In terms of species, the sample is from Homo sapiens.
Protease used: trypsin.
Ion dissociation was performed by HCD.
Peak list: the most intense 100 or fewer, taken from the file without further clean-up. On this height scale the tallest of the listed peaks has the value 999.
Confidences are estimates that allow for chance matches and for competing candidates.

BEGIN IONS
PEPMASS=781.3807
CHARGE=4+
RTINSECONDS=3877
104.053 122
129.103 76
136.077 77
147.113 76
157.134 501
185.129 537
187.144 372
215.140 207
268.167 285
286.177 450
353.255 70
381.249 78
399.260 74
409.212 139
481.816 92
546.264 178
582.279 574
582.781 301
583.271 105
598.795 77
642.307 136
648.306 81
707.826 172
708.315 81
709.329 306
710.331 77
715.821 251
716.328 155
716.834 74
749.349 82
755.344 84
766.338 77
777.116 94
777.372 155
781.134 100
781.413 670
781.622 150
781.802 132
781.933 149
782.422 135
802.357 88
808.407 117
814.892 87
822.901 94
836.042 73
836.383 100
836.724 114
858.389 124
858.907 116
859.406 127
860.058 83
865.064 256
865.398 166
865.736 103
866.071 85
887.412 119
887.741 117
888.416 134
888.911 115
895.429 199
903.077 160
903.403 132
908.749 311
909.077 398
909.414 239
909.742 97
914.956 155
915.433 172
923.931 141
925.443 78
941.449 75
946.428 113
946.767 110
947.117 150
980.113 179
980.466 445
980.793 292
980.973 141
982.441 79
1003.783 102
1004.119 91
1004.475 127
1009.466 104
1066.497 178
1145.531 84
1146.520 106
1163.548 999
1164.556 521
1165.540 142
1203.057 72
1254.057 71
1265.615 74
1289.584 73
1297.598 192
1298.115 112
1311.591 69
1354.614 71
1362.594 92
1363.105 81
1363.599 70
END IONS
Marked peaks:
147.113 → y1 +K
409.212 → y3 +FD
546.264 → y4 +H
709.329 → y5 +Y
808.407 → y6 +V
895.429 → y7 +S
1009.466 → y8 +N
1066.497 → y9 +G
1163.548 → y10 +P
582.279 → y10++
1203.057 → y20++
802.357 → y20+++
836.042 → y21+++ +T
865.064 → y22+++ +S
1362.594 → y23++ +M
908.749 → y23+++
946.428 → y24+++ +L
980.113 → y25+++ +T
1003.783 → y26+++ +A
185.129 → b2 +LA
286.177 → b3 +T
399.260 → b4 +L
980.466 → b17++
129.103 → y1-H2O
1145.531 → y10-H2O
1146.520 → y10-NH3
268.167 → b3-H2O
381.249 → b4-H2O
777.372 → b14-NH3++
157.134 → a2
777.116 → precursor-NH3++++
187.144 → internal TL-CO
215.140 → internal TL
104.053 → M immonium
136.077 → Y immonium
582.781 → y10++ iso1
710.331 → y5 iso1
836.383 → y21+++ iso1
836.724 → y21+++ iso2
865.398 → y22+++ iso1
865.736 → y22+++ iso2
866.071 → y22+++ iso3
909.077 → y23+++ iso1
909.414 → y23+++ iso2
909.742 → y23+++ iso3
946.767 → y24+++ iso1
980.973 → b17++ iso1
1004.119 → y26+++ iso1
1164.556 → y10 iso1
1363.105 → y23++ iso1
1363.599 → y23++ iso2
Suggested sequence: LATLMSTEEGRPHFELM(ox)PGNSVYHFDK
Confidence in the match: tentative, 50%
Not ruled out: LATLM(ox)STEEGRPHFELMPGNSVYHFDK (tentative, 45%)
These differ only in where the modification sits.
Species: Homo sapiens